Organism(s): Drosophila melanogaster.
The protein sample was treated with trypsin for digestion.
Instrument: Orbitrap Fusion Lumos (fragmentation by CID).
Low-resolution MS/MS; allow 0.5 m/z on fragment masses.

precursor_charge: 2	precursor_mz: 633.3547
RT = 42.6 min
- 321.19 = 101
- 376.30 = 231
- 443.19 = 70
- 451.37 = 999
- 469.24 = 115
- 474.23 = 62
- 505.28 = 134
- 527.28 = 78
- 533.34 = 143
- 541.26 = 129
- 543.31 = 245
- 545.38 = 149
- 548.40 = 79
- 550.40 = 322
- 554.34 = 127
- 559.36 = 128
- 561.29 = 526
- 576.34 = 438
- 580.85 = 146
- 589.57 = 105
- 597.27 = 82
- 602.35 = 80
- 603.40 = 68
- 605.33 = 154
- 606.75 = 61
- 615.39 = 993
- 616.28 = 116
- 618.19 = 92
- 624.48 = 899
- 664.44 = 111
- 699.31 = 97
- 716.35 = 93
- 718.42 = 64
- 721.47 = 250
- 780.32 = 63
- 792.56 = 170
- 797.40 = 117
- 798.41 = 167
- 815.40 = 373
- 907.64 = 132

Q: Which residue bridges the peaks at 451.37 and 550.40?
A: A difference of 99.03 is observed; it matches valine (V), residue mass 99.07.

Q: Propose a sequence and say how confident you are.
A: SASLDAGNVK(tmtpro) [0.99]

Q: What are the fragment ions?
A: y1 451.37 | b5 474.23 | b6-H2O 527.28 | b6 545.38 | y2 550.40 | y8++ 554.34 | b7 602.35 | prec-H2O++ 624.48 | y3 664.44 | b8-NH3 699.31 | b8 716.35 | y4 721.47 | y5 792.56 | b9-H2O 797.40 | b9-NH3 798.41 | b9 815.40 | y6 907.64